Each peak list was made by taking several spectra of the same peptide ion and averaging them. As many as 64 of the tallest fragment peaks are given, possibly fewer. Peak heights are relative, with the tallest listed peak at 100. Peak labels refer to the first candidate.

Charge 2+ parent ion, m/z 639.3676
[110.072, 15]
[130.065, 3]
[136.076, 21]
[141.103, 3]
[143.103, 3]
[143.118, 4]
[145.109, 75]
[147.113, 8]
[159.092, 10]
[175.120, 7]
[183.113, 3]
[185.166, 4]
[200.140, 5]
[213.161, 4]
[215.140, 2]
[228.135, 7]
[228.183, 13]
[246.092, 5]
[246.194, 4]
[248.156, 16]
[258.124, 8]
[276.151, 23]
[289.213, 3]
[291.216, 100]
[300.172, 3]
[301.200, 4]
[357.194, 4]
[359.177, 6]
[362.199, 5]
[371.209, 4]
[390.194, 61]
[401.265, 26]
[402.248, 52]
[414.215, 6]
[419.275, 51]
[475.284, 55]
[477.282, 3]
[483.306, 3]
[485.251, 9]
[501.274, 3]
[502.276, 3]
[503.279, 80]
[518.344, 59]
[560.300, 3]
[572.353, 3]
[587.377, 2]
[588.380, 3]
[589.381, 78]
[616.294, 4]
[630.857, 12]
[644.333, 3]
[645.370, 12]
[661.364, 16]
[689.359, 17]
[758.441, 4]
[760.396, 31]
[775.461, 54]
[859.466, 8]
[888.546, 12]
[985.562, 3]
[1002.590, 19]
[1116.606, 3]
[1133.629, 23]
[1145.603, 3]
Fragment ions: y1 291.216 | y2 419.275 | y3 518.344 | y4 589.381 | y5 775.461 | y6 888.546 | y7 1002.590 | b1 276.151 | b2 390.194 | b3 503.279 | b4 689.359 | b5 760.396 | b6 859.466 | y2-H2O 401.265 | y2-NH3 402.248 | y4-NH3 572.353 | y5-NH3 758.441 | y7-NH3 985.562 | a1 248.156 | a2 362.199 | a3 475.284 | a4 661.364 | p-NH3^2 630.857 | internal-NL-CO 200.140 | internal-NL 228.135 | internal-WA 258.124 | internal-LW 300.172 | internal-WAV 357.194 | internal-LWA 371.209 | internal-NLW 414.215 | internal-NLWA 485.251 | immonium W 159.092 | whole tag 145.109
Suggested sequence: (itraq4)-MNLWAVQK(itraq4)
Reliability: very high
Calculated monoisotopic mass: 1276.7205 Da
Bonds covered: 7 of 7
From protein: Adenosine deaminase (ADA, Q8IJA9)
Location: 344-351

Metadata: This sample is of Plasmodium falciparum origin. Precursor fragmentation: HCD.